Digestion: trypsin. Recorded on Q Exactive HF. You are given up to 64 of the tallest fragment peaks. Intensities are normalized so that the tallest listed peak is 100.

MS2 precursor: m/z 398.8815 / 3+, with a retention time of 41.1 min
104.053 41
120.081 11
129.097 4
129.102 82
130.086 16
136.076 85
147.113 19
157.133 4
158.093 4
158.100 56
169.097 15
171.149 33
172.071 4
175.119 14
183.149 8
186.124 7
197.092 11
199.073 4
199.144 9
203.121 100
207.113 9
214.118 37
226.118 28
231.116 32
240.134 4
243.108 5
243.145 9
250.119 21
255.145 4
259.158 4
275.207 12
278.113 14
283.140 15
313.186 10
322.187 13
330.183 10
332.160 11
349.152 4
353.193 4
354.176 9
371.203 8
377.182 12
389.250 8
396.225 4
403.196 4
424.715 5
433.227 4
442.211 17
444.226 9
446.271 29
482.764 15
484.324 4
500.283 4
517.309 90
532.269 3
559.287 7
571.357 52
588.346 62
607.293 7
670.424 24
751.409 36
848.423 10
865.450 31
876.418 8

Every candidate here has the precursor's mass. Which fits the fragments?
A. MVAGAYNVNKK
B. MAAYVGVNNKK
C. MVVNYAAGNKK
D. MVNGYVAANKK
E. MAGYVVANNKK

Answer: C, MVVNYAAGNKK. Ion types: b and y; matched: 5 for A, 3 for B, 15 for C, 5 for D and 3 for E.

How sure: 99%
Assigned peaks: 104.05 [imm(M)]; 129.10 [y1-H2O+]; 130.09 [y1-NH3+]; 136.08 [imm(Y)]; 147.11 [y1+]; 171.15 [int(VV-CO)]; 172.07 [int(GN)]; 186.12 [int(VN-CO)]; 199.14 [int(VV)]; 203.12 [a2+]; 214.12 [int(VN)]; 231.12 [b2+]; 243.11 [int(AGN)]; 243.15 [int(NK)]; 250.12 [int(NY-CO)]; 259.16 [y5++]; 275.21 [y2+]; 278.11 [int(NY)]; 313.19 [int(VVN)]; 330.18 [b3+]; 349.15 [int(NYA)]; 371.20 [int(AGNK)]; 377.18 [int(VNY)]; 389.25 [y3+]; 424.72 [y8-NH3++]; 433.23 [y8++]; 444.23 [b4+]; 446.27 [y4+]; 482.76 [y9++]; 500.28 [y5-NH3+]; 517.31 [y5+]; 588.35 [y6+]; 607.29 [b5+]; 751.41 [y7+]; 848.42 [y8-NH3+]; 865.45 [y8+]